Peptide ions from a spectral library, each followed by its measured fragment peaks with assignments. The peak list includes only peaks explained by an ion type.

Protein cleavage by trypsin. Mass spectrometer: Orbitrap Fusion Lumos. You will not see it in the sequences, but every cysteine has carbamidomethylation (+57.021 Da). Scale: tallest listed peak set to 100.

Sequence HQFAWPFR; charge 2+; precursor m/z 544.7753
(101.070 1) = Imm-Q
(110.071 70) = Imm-H
(120.081 3) = Imm-F
(158.092 1) = y1-NH3
(159.092 6) = Imm-W
(175.119 12) = y1
(217.133 2) = int. PF-CO
(230.128 2) = int. AW-CO
(245.127 3) = int. PF
(248.113 5) = b2-H2O
(248.140 2) = int. QF-CO
(249.098 21) = b2-NH3
(258.124 1) = int. AW
(266.124 30) = b2
(276.133 2) = int. QF
(305.160 2) = y2-NH3
(347.171 3) = int. QFA
(395.181 8) = b3-H2O
(402.213 19) = y3-NH3
(413.192 5) = b3
(419.240 20) = y3
(484.228 5) = b4
(588.293 3) = y4-NH3
(605.317 14) = y4
(642.316 3) = a5
(670.305 4) = b5
(676.356 25) = y5
(806.396 1) = y6-NH3
(823.424 100) = y6
(934.454 8) = y7-NH3
(951.482 68) = y7
(1088.533 30) = p
Probability correct: 0.99